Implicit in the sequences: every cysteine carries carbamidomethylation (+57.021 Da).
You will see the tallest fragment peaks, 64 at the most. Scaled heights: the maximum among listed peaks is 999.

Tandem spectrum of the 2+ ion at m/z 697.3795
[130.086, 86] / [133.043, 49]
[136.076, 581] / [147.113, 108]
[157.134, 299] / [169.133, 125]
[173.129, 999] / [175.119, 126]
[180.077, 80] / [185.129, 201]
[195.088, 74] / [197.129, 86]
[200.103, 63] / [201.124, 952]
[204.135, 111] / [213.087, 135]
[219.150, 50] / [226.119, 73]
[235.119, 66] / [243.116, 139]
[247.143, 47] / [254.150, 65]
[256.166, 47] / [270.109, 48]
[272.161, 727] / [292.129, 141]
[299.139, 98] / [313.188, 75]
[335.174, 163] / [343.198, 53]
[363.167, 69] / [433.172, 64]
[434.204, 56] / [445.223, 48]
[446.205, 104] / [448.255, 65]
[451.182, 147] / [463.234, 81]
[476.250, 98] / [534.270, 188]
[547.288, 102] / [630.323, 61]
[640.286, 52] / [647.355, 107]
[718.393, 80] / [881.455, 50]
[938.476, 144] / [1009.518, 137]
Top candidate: TVAIAGYALAQMGK
Posterior probability: 99%
Next best: -
Chemical formula: C62H104N16O18S
Monoisotopic mass: 1392.7435 Da
Share of listed intensity explained: 76%
Backbone bonds with an ion: 12 of 13
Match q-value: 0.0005
Source protein: Complement C3 (C3, F7BTW7)
Observed mass: 1392.744 Da
Termini: one end was not made by the enzyme
Residues whose order the peaks leave open: T1-V2
Peaks accounted for:
130.086	y1-NH3
136.076	imm Y
147.113	y1
157.134	AI-CO internal
173.129	a2
185.129	AI internal
200.103	AQ internal
201.124	b2
204.135	y2
254.150	b3-H2O
256.166	AIA internal
272.161	b3
292.129	AGY internal
313.188	LAQ internal
335.174	y3
363.167	AGYA internal
445.223	y4-H2O
446.205	y4-NH3
463.234	y4
534.270	y5
630.323	y6-NH3
647.355	y6
718.393	y7
881.455	y8
938.476	y9
1009.518	y10

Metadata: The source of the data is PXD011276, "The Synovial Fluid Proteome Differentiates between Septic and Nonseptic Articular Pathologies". This sample is of Equus caballus origin. Synovial fluid treated with hyaluronidase, low-abundance proteins enriched with ProteoMiner beads, on-bead trypsin digestion with RapiGest; nano-LC C18 2 h gradient, Q Exactive HF positive DDA top12 HCD; Progenesis QI label-free quantification. Conditions of this sample: material: synovial fluid; health: healthy; collection: post mortem, abattoir; extract: ProteoMiner low-abundance protein enrichment, on-bead tryptic digest. Proteolysis: trypsin.